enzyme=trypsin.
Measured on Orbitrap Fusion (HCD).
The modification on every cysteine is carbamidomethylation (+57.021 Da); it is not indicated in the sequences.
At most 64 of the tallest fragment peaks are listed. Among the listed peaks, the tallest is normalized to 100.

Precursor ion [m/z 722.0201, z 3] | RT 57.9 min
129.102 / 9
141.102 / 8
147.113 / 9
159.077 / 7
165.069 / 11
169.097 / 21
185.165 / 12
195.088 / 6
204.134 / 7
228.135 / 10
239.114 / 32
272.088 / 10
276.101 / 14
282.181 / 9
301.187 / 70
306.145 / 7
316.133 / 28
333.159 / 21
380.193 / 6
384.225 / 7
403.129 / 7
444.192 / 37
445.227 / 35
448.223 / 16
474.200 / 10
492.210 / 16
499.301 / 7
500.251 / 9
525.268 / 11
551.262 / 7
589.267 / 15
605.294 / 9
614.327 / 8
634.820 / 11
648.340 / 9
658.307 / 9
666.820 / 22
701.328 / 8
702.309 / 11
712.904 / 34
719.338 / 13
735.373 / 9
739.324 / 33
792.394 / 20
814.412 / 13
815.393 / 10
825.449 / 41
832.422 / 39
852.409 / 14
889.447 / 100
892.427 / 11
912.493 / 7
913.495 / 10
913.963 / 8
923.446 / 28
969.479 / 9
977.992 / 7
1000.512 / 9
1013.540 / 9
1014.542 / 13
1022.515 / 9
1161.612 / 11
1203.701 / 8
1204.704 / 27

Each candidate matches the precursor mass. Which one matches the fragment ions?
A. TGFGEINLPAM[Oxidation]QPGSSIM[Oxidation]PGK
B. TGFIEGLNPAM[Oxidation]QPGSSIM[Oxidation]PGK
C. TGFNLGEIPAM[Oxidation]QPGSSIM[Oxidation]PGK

Chosen: A (TGFGEINLPAM[Oxidation]QPGSSIM[Oxidation]PGK). Tally of matched b and y ions: 17 for A, 15 for B and 15 for C.

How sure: 99%
Fragment matches: y1-H2O+ at 129.10 | int(PA-CO) at 141.10 | y1+ at 147.11 | b2+ at 159.08 | int(PA) at 169.10 | y2+ at 204.13 | int(IN) at 228.14 | int(M[Oxidation]Q) at 276.10 | int(LPA) at 282.18 | y3+ at 301.19 | b3+ at 306.15 | int(PAM[Oxidation]) at 316.13 | y4-CH4SO+ at 384.23 | int(PAM[Oxidation]Q) at 444.19 | y9++ at 445.23 | y4+ at 448.22 | b5-H2O+ at 474.20 | b5+ at 492.21 | y10-H2O++ at 500.25 | int(PGSSIM[Oxidation]) at 589.27 | b6+ at 605.29 | y13-CH4SO++ at 634.82 | y6+ at 648.34 | y13-NH3++ at 658.31 | y13++ at 666.82 | b7-H2O+ at 701.33 | b7-NH3+ at 702.31 | b7+ at 719.34 | y7+ at 735.37 | y8+ at 792.39 | b8-H2O+ at 814.41 | b8-NH3+ at 815.39 | y9-CH4SO+ at 825.45 | b8+ at 832.42 | y9+ at 889.45 | b10+ at 1000.51